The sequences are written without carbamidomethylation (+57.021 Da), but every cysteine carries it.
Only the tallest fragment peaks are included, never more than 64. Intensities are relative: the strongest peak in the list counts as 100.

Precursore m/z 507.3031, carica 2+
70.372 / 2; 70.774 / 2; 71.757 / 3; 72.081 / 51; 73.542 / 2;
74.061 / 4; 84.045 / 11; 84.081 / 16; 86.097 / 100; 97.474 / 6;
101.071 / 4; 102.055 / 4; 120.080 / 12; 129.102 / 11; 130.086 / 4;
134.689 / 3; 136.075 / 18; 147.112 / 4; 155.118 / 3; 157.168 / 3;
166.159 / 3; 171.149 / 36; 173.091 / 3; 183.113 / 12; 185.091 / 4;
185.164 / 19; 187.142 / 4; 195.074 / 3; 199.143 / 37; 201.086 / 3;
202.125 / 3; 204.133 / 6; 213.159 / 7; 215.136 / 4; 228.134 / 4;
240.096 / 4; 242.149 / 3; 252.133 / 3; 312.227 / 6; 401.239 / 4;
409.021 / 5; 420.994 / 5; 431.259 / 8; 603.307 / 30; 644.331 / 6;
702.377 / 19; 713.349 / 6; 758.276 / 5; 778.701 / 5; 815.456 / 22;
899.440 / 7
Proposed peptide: VVLVGDAGVGK (confidence 0.99)
Modifications: none
Chemical formula: C45H80N12O14
Intensity explained: 69%
Backbone bonds with an ion: 6 of 10
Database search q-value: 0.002
Stretches of unproven order: G5-D6, A7-V9
Peak annotations: y1 = 147.112, y2 = 204.133, y5 = 431.259, y7 = 603.307, y8 = 702.377, y9 = 815.456, b2 = 199.143, b3 = 312.227, y1-H2O = 129.102, y1-NH3 = 130.086, a2 = 171.149, int(VL-CO) = 185.164, int(VL) = 213.159, int(AGV) = 228.134, V immonium = 72.081, K-NH3 immonium = 84.081, L/I immonium = 86.097

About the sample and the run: Sample species: Paramecium tetraurelia. For digestion, trypsin was used. Mass spectrometer used: timsTOF Pro 2.